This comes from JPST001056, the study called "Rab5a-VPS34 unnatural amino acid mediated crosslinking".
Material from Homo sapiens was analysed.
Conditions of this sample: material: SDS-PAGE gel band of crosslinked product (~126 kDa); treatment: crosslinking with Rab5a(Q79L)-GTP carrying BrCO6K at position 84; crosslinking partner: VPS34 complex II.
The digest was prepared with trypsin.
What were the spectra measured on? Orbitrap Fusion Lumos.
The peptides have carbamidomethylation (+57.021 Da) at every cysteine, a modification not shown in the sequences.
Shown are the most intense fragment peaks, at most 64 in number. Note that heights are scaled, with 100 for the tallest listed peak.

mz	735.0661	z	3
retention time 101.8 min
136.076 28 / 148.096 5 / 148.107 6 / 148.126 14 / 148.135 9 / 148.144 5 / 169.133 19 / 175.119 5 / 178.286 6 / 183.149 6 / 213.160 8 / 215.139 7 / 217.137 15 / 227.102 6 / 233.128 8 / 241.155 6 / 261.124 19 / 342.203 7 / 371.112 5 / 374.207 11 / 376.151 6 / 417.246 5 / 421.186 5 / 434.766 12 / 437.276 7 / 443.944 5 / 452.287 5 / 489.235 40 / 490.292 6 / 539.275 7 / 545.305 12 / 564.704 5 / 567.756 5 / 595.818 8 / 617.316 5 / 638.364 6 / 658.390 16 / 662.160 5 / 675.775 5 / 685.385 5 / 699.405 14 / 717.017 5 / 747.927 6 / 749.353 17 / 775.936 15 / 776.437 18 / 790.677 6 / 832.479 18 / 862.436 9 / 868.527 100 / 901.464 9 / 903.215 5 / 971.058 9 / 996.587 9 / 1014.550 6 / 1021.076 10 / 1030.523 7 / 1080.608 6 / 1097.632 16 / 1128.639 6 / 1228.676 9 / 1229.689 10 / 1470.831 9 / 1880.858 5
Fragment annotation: 136.08 = imm. Y, 175.12 = y1, 217.14 = a2, 374.21 = internal PYL, 376.15 = internal DPY, 417.25 = y3, 434.77 = y7++, 452.29 = internal QPII, 489.24 = internal PYLD, 545.31 = y4, 658.39 = y5, 749.35 = internal PYLDPY, 868.53 = y7, 996.59 = y8, 1080.61 = y9-NH3, 1097.63 = y9, 1470.83 = y12
First choice: LMPYLDPYITQPIIQIER, strong
Mods: none; Elemental formula: C103H163N23O28S; Monoisotopic mass: 2202.1759 Da; Precursor error: +0.3 ppm; Cleavages seen: 8 of 17; Source protein: Phosphoinositide 3-kinase regulatory subunit 4 (PIK3R4, Q99570); Protein positions: 695-712; Observed mass: 2202.176 Da; Stretches of unproven order: L1-D6, P7-I9, P12-I13, I16-E17